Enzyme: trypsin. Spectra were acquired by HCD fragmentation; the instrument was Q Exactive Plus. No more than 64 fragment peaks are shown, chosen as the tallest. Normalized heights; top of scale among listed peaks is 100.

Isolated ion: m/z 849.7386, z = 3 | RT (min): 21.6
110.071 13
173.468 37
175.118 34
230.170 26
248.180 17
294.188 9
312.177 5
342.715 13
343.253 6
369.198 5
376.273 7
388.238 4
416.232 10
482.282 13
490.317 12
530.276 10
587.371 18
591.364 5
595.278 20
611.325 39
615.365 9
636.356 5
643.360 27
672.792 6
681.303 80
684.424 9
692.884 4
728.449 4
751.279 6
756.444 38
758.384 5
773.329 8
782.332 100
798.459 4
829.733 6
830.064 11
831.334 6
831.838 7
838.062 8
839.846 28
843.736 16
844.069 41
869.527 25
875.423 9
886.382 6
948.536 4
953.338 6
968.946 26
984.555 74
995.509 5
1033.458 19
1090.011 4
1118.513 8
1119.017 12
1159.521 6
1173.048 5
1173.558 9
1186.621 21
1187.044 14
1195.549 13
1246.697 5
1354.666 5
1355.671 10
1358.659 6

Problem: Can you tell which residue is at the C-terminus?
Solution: Arginine, R.

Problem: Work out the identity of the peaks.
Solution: 110.071 [immonium H]; 175.118 [y(1)]; 230.170 [whole tag]; 312.177 [y(2)]; 369.198 [y(3)]; 388.238 [a(2)]; 416.232 [b(2)]; 482.282 [y(4)]; 530.276 [b(4)]; 595.278 [y(9)^2+]; 611.325 [y(5)]; 615.365 [a(5)]; 643.360 [b(5)]; 672.792 [y(11)-NH3^2+]; 681.303 [y(11)^2+]; 728.449 [a(6)]; 756.444 [b(6)]; 773.329 [y(13)-H2O^2+]; 782.332 [y(13)^2+]; 831.334 [y(14)-NH3^2+]; 831.838 [y(14)-NH3^2+ M+1]; 839.846 [y(14)^2+]; 843.736 [precursor-H2O^3+]; 844.069 [precursor-NH3^3+]; 869.527 [b(7)]; 886.382 [y(7)]; 968.946 [b(16)^2+]; 984.555 [b(8)]; 1033.458 [y(8)]; 1090.011 [b(18)^2+]; 1118.513 [b(19)^2+]; 1119.017 [b(19)^2+ M+1]; 1186.621 [b(10)]; 1187.044 [b(20)^2+]; 1358.659 [b(12)]

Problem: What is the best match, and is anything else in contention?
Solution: (tmt)-GEGGILLN(deam)SDGDRFC(cam)DELGHR
Certainty: 0.99

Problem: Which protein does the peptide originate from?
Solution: fumarate reductase (NADH) (CTHT_0054940, G0SBV6, Chaetomium thermophilum), residues 273 to 293.

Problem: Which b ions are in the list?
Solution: b2, b4, b5, b6, b7, b8, b10, b12, b16, b18, b19 and b20.

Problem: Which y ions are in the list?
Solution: y1, y2, y3, y4, y5, y7, y8, y9, y11, y13 and y14.